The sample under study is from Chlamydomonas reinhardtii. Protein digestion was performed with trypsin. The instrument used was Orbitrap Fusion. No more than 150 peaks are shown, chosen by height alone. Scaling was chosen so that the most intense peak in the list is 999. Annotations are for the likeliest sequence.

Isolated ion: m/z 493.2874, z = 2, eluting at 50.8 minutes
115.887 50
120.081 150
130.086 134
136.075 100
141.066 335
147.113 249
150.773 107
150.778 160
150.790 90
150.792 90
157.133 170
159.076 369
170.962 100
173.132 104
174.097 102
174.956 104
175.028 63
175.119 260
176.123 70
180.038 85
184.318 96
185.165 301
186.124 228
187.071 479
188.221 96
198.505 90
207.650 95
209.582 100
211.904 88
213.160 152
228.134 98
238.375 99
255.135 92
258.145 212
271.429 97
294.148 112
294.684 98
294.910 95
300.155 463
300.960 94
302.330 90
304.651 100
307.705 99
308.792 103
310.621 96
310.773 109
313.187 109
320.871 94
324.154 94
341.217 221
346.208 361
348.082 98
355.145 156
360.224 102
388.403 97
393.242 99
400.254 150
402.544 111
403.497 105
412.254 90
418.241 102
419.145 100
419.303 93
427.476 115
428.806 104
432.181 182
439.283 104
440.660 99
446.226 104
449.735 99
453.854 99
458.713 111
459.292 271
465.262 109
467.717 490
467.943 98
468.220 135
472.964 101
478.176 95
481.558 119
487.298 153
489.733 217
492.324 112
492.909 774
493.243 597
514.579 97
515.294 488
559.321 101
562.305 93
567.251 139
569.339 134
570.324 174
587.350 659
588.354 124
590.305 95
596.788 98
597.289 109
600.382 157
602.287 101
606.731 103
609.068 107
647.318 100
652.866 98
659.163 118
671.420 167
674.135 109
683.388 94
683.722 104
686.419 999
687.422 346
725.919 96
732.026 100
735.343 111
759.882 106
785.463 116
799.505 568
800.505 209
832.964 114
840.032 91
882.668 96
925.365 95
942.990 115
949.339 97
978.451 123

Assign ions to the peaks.
y1-NH3 at 130.086; y1 at 147.113; a2 at 159.076; b2 at 187.071; y2-NH3 at 258.145; b3 at 300.155; internal QLA at 313.187; internal IVQ at 341.217; y3 at 346.208; y7++ at 400.254; internal VQLA at 412.254; y4 at 459.292; y5-NH3 at 570.324; y5 at 587.350; y5 isotope at 588.354; y6 at 686.419; y6 isotope at 687.422; y7 at 799.505; y7 isotope at 800.505

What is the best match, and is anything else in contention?
GEIVQLAQK
Certainty: confident
Runners-up: none close
Probably mixed in: AGANALQLAR, charge 2, m/z 492.78; its peaks: y1 at 175.119; y4 at 487.298; y5 at 600.382; y6 at 671.420; y7 at 785.463